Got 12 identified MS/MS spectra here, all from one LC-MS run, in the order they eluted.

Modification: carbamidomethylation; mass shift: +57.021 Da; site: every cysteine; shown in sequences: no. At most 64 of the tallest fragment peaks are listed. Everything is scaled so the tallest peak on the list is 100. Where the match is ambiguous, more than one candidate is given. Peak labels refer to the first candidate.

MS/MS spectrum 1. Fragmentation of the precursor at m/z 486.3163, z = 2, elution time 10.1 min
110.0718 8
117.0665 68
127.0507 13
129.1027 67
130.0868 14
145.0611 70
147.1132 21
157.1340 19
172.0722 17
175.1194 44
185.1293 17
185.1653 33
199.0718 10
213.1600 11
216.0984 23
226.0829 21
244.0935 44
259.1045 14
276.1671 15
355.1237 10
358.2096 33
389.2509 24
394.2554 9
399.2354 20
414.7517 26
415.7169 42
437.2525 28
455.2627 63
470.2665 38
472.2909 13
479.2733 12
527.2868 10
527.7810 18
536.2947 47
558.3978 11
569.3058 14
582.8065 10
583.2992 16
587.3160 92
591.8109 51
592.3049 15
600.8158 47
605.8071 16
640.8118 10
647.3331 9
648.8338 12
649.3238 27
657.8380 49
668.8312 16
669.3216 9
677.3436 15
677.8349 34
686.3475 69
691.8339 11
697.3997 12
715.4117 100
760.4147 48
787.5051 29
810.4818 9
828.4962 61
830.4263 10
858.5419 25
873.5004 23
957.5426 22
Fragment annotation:
m/z 129.1027: y1-H2O
m/z 787.5051: y7
m/z 858.5419: y8
m/z 147.1132: y1
m/z 157.1340: a2
m/z 185.1293: b2
m/z 130.0868: y1-NH3
m/z 558.3978: y5
m/z 394.2554: y7++
Ranking:
* IATQLAVKK (highly likely, 90%)
Mods: none; Intensity explained: 12%; Protein: T-complex protein 1 subunit eta (cct7, Q8JHG7); Taxon: Danio rerio; Precursor neutral mass: 970.618 Da; Order not fixed by the main ion series: T3-Q4, L5-K8

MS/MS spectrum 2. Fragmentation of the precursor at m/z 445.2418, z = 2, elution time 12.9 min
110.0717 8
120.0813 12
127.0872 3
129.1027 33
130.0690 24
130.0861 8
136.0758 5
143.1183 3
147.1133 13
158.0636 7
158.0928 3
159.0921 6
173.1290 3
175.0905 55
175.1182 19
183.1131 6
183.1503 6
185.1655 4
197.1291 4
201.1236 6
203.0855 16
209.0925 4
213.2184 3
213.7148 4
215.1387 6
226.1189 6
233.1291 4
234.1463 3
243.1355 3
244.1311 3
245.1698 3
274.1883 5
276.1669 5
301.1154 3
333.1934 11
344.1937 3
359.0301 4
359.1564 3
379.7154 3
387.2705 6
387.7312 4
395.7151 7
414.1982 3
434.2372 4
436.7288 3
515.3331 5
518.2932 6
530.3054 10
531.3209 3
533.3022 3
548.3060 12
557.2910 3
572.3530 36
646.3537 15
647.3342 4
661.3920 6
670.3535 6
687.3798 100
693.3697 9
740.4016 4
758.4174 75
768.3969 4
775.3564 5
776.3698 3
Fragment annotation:
m/z 129.1027: y1-H2O
m/z 646.3537: y5
m/z 147.1133: y1
m/z 333.1934: y2
m/z 130.0861: y1-NH3
m/z 159.0921: immonium W
m/z 226.1189: b2-H2O
m/z 387.7312: y6++
m/z 557.2910: b5
m/z 436.7288: precursor-NH3++
m/z 359.1564: b3
m/z 244.1311: b2
m/z 531.3209: y4
Ranking:
* DKDVVWK (highly likely, 90%)
Mods: none; Intensity explained: 17%; Protein: Titin isoform X1 (ttn.1, A0AC58GHJ4); Taxon: Danio rerio; Precursor neutral mass: 888.469 Da; Order not fixed by the main ion series: none

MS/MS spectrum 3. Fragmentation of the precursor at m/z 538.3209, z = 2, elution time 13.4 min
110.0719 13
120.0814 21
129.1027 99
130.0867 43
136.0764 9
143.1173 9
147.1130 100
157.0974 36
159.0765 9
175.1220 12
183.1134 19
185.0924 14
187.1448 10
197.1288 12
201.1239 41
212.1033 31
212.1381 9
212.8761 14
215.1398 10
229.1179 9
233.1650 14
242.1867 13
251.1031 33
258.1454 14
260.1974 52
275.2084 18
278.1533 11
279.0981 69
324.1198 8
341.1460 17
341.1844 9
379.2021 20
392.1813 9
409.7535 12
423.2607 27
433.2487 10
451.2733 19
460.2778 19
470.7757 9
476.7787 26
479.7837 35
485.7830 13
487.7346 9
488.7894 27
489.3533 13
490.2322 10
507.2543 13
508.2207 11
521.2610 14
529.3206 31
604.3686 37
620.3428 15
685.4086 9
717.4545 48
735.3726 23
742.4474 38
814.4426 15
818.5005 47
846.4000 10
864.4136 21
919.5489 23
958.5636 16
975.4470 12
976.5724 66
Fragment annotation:
m/z 147.1130: y1
m/z 129.1027: a2
m/z 976.5724: y9
m/z 717.4545: y6
m/z 818.5005: y7
m/z 130.0867: y1-NH3
m/z 201.1239: internal LD-CO
m/z 604.3686: y5
m/z 157.0974: b2
m/z 479.7837: y9-H2O++
m/z 529.3206: precursor-H2O++
m/z 488.7894: y9++
m/z 919.5489: y8
m/z 451.2733: y8-H2O++
m/z 460.2778: y8++
m/z 275.2084: y2
m/z 958.5636: y9-H2O
m/z 258.1454: b3
m/z 242.1867: internal LK
m/z 197.1288: internal TL-H2O
m/z 409.7535: y7++
m/z 215.1398: internal TL
m/z 187.1448: internal TL-CO
m/z 159.0765: internal GT
m/z 229.1179: internal LD
m/z 341.1844: b4-H2O
Ranking:
* VGTTLDTLKK (almost certain, 99%)
Mods: none; Intensity explained: 54%; Protein: Uncharacterized protein isoform X1 (LOC100330485, A0A8M9PY66); Taxon: Danio rerio; Precursor neutral mass: 1074.627 Da; Order not fixed by the main ion series: D6-L8

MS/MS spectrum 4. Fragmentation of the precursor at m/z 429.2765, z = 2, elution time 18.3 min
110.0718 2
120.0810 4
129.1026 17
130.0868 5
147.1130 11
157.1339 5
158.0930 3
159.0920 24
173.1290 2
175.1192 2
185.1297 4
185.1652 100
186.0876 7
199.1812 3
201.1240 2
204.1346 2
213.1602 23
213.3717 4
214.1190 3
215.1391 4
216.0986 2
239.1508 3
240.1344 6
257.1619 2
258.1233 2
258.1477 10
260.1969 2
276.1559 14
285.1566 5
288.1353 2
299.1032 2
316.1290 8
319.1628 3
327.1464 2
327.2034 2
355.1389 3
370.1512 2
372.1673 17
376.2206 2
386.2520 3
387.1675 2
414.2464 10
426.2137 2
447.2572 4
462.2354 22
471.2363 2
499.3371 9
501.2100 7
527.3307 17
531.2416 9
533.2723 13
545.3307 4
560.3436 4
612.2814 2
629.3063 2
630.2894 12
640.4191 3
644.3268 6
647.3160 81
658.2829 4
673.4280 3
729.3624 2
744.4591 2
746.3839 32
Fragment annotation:
m/z 129.1026: y1-H2O
m/z 147.1130: y1
m/z 258.1477: y2-NH3
m/z 157.1339: a2
m/z 130.0868: y1-NH3
m/z 447.2572: y4
m/z 185.1297: b2
m/z 560.3436: y5
m/z 673.4280: y6
m/z 257.1619: y2-H2O
m/z 744.4591: y7
m/z 376.2206: y3
Ranking:
* LAIIATQK (highly likely, 90%)
Mods: none; Intensity explained: 12%; Protein: LOC100149441 protein (si:ch73-308m11.1, A0JMQ2); Taxon: Danio rerio; Precursor neutral mass: 856.538 Da; Order not fixed by the main ion series: T6-Q7

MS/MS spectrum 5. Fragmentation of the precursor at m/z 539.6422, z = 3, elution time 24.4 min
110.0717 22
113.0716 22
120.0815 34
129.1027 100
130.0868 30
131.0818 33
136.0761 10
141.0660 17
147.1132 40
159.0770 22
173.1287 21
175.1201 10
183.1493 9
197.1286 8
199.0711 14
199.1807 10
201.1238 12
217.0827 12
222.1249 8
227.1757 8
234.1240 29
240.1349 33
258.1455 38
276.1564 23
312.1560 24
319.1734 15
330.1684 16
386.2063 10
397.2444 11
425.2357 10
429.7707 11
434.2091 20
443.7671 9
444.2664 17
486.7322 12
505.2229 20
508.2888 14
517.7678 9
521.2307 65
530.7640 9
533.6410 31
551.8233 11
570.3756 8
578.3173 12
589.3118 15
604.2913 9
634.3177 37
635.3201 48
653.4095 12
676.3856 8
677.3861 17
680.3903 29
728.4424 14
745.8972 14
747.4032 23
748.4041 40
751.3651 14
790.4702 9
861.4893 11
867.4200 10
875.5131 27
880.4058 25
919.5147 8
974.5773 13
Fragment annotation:
m/z 129.1027: y1-H2O
m/z 147.1132: y1
m/z 258.1455: b2
m/z 120.0815: immonium F
m/z 240.1349: b2-H2O
m/z 533.6410: precursor-H2O+++
m/z 130.0868: y1-NH3
m/z 680.3903: y12++
m/z 875.5131: y7
m/z 728.4424: y6
m/z 974.5773: y8
m/z 578.3173: b10-H2O++
m/z 551.8233: y9++
m/z 386.2063: internal SGIQ
Ranking:
* EKSGIQVFQRPLSK (highly likely, 90%)
Mods: none; Intensity explained: 33%; Protein: Alpha-galactosidase (naga, A0A0R4IJL2); Taxon: Danio rerio; Precursor neutral mass: 1615.905 Da; Order not fixed by the main ion series: E1-K2, S3-I5, Q9-S13

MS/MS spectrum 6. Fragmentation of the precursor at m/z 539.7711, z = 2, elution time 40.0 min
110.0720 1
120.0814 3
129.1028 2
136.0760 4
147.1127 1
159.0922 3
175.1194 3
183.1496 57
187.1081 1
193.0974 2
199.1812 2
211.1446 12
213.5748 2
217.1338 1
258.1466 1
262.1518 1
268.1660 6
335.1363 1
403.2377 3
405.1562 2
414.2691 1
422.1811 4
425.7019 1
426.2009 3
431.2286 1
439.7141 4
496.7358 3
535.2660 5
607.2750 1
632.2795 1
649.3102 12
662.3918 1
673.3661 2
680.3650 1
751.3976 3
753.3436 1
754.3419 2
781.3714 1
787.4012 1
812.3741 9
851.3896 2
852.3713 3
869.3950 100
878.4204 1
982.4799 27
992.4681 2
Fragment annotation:
m/z 439.7141: y7++
m/z 175.1194: y1
m/z 120.0814: immonium F
m/z 781.3714: y6
m/z 878.4204: y7
Ranking:
* ISPGFCLER (highly likely, 90%)
Mods: only the fixed ones; Intensity explained: 4%; Protein: UDP-glucuronosyltransferase (ugt2a4, B8JMA7); Taxon: Danio rerio; Precursor neutral mass: 1077.528 Da; Order not fixed by the main ion series: I1-S2, G4-E8

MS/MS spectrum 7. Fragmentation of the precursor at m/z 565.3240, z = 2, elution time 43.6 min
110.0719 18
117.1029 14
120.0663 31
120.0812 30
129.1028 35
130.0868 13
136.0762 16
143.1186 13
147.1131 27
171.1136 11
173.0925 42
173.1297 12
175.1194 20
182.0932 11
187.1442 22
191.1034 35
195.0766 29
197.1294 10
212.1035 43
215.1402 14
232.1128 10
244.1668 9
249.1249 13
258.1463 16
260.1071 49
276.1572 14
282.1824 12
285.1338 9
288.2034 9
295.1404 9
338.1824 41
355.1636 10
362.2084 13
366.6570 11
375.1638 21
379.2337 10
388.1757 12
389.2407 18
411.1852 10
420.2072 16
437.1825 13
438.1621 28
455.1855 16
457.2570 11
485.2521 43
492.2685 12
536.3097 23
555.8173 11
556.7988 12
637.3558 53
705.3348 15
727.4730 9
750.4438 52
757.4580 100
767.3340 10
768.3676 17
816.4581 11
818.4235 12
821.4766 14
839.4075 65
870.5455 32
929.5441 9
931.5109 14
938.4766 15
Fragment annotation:
m/z 757.4580: y7
m/z 260.1071: b2
m/z 870.5455: y8
m/z 175.1194: y1
m/z 232.1128: a2
m/z 379.2337: y7++
Ranking:
* VCLPVTVVSR (highly likely, 90%)
Mods: only the fixed ones; Intensity explained: 16%; Protein: Desmoglein-2-like protein (dsg2l, A0A8M2BIB6); Taxon: Danio rerio; Precursor neutral mass: 1128.633 Da; Order not fixed by the main ion series: V1-C2, P4-S9

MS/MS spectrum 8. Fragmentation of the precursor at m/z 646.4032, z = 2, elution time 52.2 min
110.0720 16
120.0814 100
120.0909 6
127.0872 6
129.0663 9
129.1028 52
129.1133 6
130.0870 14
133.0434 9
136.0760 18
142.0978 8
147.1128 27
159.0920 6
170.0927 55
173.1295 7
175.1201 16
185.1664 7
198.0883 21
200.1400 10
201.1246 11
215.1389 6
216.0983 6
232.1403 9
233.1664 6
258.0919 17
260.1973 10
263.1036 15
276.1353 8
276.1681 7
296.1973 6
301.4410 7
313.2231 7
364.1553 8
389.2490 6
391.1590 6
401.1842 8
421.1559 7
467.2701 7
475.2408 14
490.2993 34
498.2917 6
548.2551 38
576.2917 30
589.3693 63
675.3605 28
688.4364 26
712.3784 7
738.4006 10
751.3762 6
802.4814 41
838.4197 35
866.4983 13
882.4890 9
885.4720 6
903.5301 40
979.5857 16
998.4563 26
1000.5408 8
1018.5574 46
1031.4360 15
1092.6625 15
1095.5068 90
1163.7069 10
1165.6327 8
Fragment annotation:
m/z 129.1028: y1-H2O
m/z 490.2993: y8++
m/z 147.1128: y1
m/z 136.0760: immonium Y
m/z 979.5857: y8
m/z 1092.6625: y9
m/z 130.0870: y1-NH3
m/z 866.4983: y7
m/z 200.1400: b2
m/z 1163.7069: y10
m/z 313.2231: b3
m/z 296.1973: b3-NH3
Ranking:
* KAILTLTQLYK (highly likely, 90%)
Mods: none; Intensity explained: 19%; Protein: Symplekin (sympk, A0A0R4I9D6); Taxon: Danio rerio; Precursor neutral mass: 1290.792 Da; Order not fixed by the main ion series: T5-Y10
Probable second peptide in the scan: GAFDTNVVTLTR [z=2] - b2 129.0663, y1 175.1201, b3 276.1353, y2 276.1681, y3 389.2490, b4 391.1590, y5 589.3693, y6 688.4364, y7 802.4814, y8 903.5301, y9 1018.5574

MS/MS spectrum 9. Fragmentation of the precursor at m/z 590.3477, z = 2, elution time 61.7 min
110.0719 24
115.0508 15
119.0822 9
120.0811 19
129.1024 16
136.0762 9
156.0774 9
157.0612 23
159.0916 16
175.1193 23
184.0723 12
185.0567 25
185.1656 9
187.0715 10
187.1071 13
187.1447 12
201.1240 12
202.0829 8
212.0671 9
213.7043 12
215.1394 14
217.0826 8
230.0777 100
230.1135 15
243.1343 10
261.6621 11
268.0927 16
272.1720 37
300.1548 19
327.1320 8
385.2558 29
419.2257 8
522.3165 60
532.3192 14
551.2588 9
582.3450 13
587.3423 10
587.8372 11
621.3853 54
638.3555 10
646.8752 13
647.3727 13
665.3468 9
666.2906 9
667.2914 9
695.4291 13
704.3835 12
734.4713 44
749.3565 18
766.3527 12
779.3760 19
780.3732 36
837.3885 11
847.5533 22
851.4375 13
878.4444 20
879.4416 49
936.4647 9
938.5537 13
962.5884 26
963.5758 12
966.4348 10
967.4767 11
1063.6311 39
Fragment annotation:
m/z 175.1193: y1
m/z 120.0811: immonium F
m/z 938.5537: y7
m/z 695.4291: y5
m/z 582.3450: y4
Ranking:
* AAVDKLFFIR (highly likely, 90%)
Mods: none; Intensity explained: 7%; Protein: ATP-binding cassette sub-family D member 3 (abcd3a, A0A8M9PXC6); Taxon: Danio rerio; Precursor neutral mass: 1178.681 Da; Order not fixed by the main ion series: A1-V3, D4-K5, F7-I9

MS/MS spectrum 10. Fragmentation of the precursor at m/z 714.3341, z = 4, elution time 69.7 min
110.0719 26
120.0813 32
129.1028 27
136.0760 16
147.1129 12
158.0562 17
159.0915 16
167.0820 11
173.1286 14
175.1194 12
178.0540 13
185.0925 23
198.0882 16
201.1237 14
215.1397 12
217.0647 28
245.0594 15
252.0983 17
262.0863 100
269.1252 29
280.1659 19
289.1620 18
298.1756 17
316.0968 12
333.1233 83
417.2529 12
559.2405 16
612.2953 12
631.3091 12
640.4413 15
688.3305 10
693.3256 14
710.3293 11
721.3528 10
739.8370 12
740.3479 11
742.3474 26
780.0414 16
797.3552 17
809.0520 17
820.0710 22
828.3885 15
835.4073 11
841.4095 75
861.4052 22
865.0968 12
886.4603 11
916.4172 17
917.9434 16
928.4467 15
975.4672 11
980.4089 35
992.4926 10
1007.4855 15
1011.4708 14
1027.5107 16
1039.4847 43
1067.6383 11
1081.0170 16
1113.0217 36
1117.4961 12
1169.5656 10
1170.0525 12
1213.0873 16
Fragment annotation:
m/z 262.0863: b2
m/z 333.1233: b3
m/z 841.4095: y22+++
m/z 1039.4847: y18++
m/z 1113.0217: y19++
m/z 980.4089: y8
m/z 120.0813: immonium F
m/z 269.1252: b3-CH4SO
m/z 742.3474: y19+++
m/z 110.0719: immonium H
m/z 185.0925: internal PS
m/z 861.4052: y14++
m/z 280.1659: internal PSL-H2O
m/z 289.1620: y2
m/z 809.0520: y21+++
m/z 298.1756: internal PSL
m/z 916.4172: y8-CH4SO
m/z 797.3552: y13++
m/z 917.9434: y15++
m/z 198.0882: b2-CH4SO
m/z 559.2405: y9++
m/z 1081.0170: y19-CH4SO++
m/z 780.0414: y20+++
m/z 1213.0873: y21++
m/z 1007.4855: y18-CH4SO++
m/z 245.0594: b2-NH3
m/z 693.3256: y18+++
m/z 173.1286: internal SL-CO
m/z 201.1237: internal SL
m/z 316.0968: b3-NH3
m/z 175.1194: y1
m/z 739.8370: y12++
m/z 612.2953: y15+++
m/z 631.3091: b12++
m/z 865.0968: y23+++
m/z 215.1397: internal LT
m/z 167.0820: internal PS-H2O
m/z 975.4672: y16++
m/z 1169.5656: y20++
Ranking:
* M[Oxidation]NAPSLFGADIKDLTFHGEM[Oxidation]QTENR (almost certain, 99%)
Mods: oxidation on M1 and oxidation on M20; Intensity explained: 72%; Protein: Sucrase-isomaltase, intestinal (si, A0AC58HWA7); Taxon: Danio rerio; Precursor neutral mass: 2853.307 Da; Order not fixed by the main ion series: M1-N2, G8-A9, L14-F16, G18-E23

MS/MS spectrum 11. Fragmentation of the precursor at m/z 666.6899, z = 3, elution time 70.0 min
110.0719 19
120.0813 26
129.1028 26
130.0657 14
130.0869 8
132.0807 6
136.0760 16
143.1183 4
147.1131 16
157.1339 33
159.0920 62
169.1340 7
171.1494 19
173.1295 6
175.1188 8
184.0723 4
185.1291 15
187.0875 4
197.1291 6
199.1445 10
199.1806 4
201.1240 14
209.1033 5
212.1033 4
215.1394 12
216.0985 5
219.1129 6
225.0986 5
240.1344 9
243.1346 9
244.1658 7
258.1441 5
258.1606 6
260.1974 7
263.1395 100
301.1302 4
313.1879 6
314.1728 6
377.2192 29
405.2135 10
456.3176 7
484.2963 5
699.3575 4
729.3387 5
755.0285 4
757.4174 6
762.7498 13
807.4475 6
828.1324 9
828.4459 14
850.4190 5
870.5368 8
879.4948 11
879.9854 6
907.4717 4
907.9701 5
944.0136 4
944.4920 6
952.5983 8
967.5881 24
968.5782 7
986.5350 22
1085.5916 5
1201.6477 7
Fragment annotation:
m/z 159.0920: immonium W
m/z 157.1339: a2
m/z 129.1028: y1-H2O
m/z 986.5350: y9
m/z 110.0719: immonium H
m/z 136.0760: immonium Y
m/z 147.1131: y1
m/z 185.1291: b2
m/z 130.0869: y1-NH3
m/z 260.1974: y2
m/z 456.3176: y4
m/z 314.1728: b3
m/z 907.9701: y15++ isotope
m/z 907.4717: y15++
Ranking:
* AIELWYHVPACTTPVLK (highly likely, 90%)
Mods: only the fixed ones; Intensity explained: 32%; Protein: Exportin-7 isoform X1 (xpo7, A0A8M2B208); Taxon: Danio rerio; Precursor neutral mass: 1997.048 Da; Order not fixed by the main ion series: A1-I2, L4-V8, P9-T13, P14-V15

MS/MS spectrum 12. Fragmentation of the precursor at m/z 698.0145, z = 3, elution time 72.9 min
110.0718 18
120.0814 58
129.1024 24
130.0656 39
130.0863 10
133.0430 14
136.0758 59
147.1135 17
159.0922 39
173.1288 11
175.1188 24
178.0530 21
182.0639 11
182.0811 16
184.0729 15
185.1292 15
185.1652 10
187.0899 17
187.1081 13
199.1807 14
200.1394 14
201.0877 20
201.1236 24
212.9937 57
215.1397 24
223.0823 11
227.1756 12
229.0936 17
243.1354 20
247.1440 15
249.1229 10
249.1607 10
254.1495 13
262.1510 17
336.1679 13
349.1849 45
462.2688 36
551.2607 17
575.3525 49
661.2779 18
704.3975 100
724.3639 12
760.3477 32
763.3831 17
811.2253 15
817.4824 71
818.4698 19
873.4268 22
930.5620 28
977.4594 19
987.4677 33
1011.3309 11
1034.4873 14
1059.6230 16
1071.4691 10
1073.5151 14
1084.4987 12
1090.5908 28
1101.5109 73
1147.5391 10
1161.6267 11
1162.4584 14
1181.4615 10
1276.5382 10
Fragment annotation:
m/z 704.3975: y6
m/z 817.4824: y7
m/z 575.3525: y5
m/z 349.1849: y3
m/z 462.2688: y4
m/z 930.5620: y8
m/z 1090.5908: y9
m/z 175.1188: y1
m/z 201.0877: b2
m/z 262.1510: y2
m/z 1162.4584: b12
m/z 133.0430: immonium C(cam)
m/z 1161.6267: y10
Ranking:
* EAISGAGTDEACLIEILSSR (almost certain, 99%)
Mods: only the fixed ones; Intensity explained: 31%; Protein: Annexin (anxa11b, A0A8M1PC84); Taxon: Danio rerio; Precursor neutral mass: 2091.022 Da; Order not fixed by the main ion series: E1-A2, I3-E10

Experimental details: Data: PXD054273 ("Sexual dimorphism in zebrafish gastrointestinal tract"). The sample was taken from Danio rerio. Conditions of this sample: material: gastrointestinal tract. The peptides result from digestion with trypsin. Fragmentation by HCD; spectra measured on Q Exactive HF.